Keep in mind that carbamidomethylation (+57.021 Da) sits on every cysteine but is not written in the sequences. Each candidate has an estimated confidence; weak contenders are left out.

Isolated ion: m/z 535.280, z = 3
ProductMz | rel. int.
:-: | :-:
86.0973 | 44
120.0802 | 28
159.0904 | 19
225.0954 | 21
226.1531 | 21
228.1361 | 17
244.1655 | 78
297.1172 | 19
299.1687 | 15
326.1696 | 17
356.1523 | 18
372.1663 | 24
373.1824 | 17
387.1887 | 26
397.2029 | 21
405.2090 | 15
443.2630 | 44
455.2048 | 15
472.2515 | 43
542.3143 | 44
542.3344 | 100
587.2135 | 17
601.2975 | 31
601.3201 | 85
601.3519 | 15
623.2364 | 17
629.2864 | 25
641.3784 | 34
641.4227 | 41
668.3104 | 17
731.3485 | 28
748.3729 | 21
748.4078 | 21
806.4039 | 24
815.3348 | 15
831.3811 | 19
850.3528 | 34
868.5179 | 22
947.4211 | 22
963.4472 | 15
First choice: EMSSSTLNLVVAGAPK (90%)
Calculated mass: 1602.8287 Da
Share of listed intensity explained: 32%
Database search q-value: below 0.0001
Source protein: Polyribonucleotide nucleotidyltransferase 1, mitochondrial (PNPT1, Q8TCS8)
Residues: 208-223
Organism: Homo sapiens
Measured neutral mass: 1602.818 Da
Order not shown by the fragments: E1-T6, A12-A14, P15-K16
Ions assigned: y2 (244.17), y5 (443.26), y6 (542.33), y9 (868.52), b6 (623.24), b8 (850.35), b9 (963.45), internal VAG (228.14), imm L/I (86.10)

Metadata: Organism(s): Homo sapiens. Experimental condition: material: induced pluripotent stem cells; strain: 32R1-P32. Peptides were generated by digestion with trypsin. Recorded on TripleTOF 5600.